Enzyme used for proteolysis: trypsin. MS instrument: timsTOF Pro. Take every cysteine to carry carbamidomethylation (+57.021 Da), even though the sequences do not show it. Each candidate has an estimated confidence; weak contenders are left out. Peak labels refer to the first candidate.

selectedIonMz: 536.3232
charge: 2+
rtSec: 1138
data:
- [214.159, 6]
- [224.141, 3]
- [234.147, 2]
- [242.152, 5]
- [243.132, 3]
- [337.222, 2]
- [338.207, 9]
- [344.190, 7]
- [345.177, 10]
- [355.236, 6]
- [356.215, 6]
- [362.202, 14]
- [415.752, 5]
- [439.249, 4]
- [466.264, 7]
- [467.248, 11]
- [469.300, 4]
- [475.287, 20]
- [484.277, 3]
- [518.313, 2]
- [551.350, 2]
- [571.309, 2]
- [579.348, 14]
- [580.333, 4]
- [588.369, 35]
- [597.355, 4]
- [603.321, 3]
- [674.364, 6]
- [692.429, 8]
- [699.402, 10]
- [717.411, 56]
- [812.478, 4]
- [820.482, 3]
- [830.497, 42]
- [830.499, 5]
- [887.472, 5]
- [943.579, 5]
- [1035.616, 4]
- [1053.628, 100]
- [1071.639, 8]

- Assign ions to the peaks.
  717.411 -> y(6), 588.369 -> y(5), 475.287 -> y(4), 362.202 -> y(3), 579.348 -> b(5)-H2O, 467.248 -> b(4)-NH3, 345.177 -> y(3)-NH3, 699.402 -> y(6)-H2O, 338.207 -> b(3)-NH3, 692.429 -> b(6)-H2O, 1071.639 -> p, 466.264 -> b(4)-H2O, 344.190 -> y(3)-H2O, 355.236 -> b(3), 356.215 -> int(LIE), 214.159 -> a(2), 242.152 -> b(2), 943.579 -> y(8), 830.499 -> y(7), 415.752 -> y(7)++, 597.355 -> b(5), 469.300 -> int(LIEL), 580.333 -> b(5)-NH3, 812.478 -> y(7)-H2O, 820.482 -> b(7)-H2O, 484.277 -> b(4), 224.141 -> b(2)-H2O, 243.132 -> int(IE), 234.147 -> y(2), 337.222 -> b(3)-H2O

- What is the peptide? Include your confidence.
  QLIELIQSK
How sure: almost certain, 99%

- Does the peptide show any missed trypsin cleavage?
  It has none.

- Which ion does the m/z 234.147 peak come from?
  The signal at m/z 234.147 is annotated y(2): the last 2 residues (SK), charge 1+.

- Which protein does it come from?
  Histone family protein DNA-binding protein (Amuc_1896, B2UNJ4), residues 5 to 13.

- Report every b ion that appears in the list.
  b2, b3, b4 and b5.